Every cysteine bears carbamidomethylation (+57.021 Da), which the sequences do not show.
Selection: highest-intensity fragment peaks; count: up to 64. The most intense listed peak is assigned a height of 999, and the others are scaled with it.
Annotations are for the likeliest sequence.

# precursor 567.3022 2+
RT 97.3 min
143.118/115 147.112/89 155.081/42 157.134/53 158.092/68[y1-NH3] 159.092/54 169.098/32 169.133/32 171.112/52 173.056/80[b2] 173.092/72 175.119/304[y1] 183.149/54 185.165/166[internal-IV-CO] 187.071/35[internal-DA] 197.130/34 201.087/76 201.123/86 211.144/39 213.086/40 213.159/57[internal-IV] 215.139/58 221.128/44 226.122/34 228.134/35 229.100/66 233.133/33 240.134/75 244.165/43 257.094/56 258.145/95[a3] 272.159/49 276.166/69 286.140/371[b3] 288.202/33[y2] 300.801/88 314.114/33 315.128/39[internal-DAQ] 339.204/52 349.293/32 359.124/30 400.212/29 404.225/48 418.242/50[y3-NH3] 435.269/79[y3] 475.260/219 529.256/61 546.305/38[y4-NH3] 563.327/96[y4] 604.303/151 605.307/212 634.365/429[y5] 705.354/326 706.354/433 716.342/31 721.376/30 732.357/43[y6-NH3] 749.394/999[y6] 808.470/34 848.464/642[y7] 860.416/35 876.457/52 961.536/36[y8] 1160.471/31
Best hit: GDIVDAQFLR (confident)
Modified residues: none
Chemical formula: C50H80N14O16
Error: +1.9 ppm
Bond coverage: 8 of 9
Precursor neutral mass: 1132.590 Da

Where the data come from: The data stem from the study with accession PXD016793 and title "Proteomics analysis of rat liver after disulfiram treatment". Species of origin: Rattus norvegicus. Sample conditions: strain: Sprague-Dawley; material: liver; treatment: none (standard diet alone); dose: 0 mg/kg body weight; medium: standard diet; time: 12 weeks. Protease used: trypsin. Acquisition details: instrument Q Exactive, fragmentation HCD.